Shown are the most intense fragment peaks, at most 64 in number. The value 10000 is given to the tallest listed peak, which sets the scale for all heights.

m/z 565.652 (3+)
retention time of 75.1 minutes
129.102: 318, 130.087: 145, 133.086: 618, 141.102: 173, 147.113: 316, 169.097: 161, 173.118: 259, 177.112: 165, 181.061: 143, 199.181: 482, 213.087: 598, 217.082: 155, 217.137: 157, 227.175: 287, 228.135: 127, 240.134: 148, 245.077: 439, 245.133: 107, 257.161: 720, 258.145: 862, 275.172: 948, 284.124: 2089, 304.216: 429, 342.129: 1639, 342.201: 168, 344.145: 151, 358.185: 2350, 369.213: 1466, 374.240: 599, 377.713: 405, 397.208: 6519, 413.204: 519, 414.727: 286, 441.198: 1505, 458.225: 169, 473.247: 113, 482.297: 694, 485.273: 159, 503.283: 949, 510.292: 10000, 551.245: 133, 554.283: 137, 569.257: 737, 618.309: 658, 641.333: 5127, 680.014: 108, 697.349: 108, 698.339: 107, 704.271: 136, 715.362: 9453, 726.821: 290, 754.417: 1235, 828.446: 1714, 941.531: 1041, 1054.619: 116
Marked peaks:
129.102: y1-H2O
130.087: y1-NH3
141.102: a2
147.113: y1
169.097: b2
199.181: LI-CO internal
213.087: PD internal
217.082: DE-CO internal
217.137: IM-CO internal
227.175: LI internal
228.135: VQ internal
245.077: DE internal
245.133: IM internal
257.161: y2-H2O
258.145: y2-NH3
275.172: y2
284.124: b3
342.129: PDE internal
342.201: DLI internal
344.145: DEV internal
358.185: y6 2+
369.213: a4
374.240: y3
397.208: b4
414.727: y7 2+
441.198: PDEV internal
482.297: a5
485.273: y4-H2O
503.283: y4
510.292: b5
569.257: PDEVQ internal
618.309: y5
641.333: b6
697.349: y6-H2O
698.339: y6-NH3
715.362: y6
754.417: b7
828.446: y7
941.531: y8
1054.619: y9
Leading candidate: [Delta:H(2)C(2)]-AADLIMILLPDEVQK
Est. probability: 0.90
Next best: nothing close
Bond coverage: 13 of 14
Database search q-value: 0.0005
Observed mass: 1693.934 Da

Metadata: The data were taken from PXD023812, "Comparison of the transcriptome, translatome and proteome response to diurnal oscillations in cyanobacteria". Organism of origin: Synechocystis sp. PCC 6803 substr. GT-I. Sample conditions: strain: PCC 6803 substrain GT-I; material: cells; medium: BG-11; setting: turbidostat photobioreactor, artificial day-night light regime, 7% CO2. The protease used was trypsin. Spectra were acquired by HCD fragmentation; the instrument was Q Exactive HF.